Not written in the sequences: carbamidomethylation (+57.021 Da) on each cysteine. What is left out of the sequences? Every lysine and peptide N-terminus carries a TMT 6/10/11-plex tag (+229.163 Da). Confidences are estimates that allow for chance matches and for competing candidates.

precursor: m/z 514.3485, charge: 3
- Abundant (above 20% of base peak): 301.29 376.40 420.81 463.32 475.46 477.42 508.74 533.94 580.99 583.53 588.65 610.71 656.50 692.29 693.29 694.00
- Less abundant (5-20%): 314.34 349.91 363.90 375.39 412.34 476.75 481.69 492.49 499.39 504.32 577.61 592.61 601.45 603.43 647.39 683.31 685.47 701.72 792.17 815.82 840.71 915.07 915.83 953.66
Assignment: RLQVNILVK
Estimated confidence: 99%
Runners-up: -
PTMs: only the fixed ones | Monoisotopic mass: 1540.0230 Da | Explained intensity: 51% | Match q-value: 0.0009 | Organism: Mus musculus | Neutral mass: 1540.024 Da | Order not shown by the fragments: R1-L2
Fragment ions: 314.34 [b3(2+)], 363.90 [b4(2+)], 376.40 [y1], 420.81 [b5(2+)], 475.46 [y2], 477.42 [b6(2+)], 499.39 [b2], 508.74 [parent-18(3+)], 533.94 [b7(2+)], 583.53 [b8(2+)], 588.65 [y3], 701.72 [y4], 815.82 [y5], 840.71 [b5], 953.66 [b6]

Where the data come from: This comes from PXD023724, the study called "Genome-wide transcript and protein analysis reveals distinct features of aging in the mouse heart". The origin of the sample is Mus musculus. Experimental condition: strain: Diversity Outbred; material: heart; mixed in run: 10 mice of ages 6, 12 and 18 months, both sexes. The digesting enzyme was trypsin. Tandem mass spectra were obtained on Orbitrap Fusion by means of CID fragmentation. Fragment tolerance: 0.5 m/z.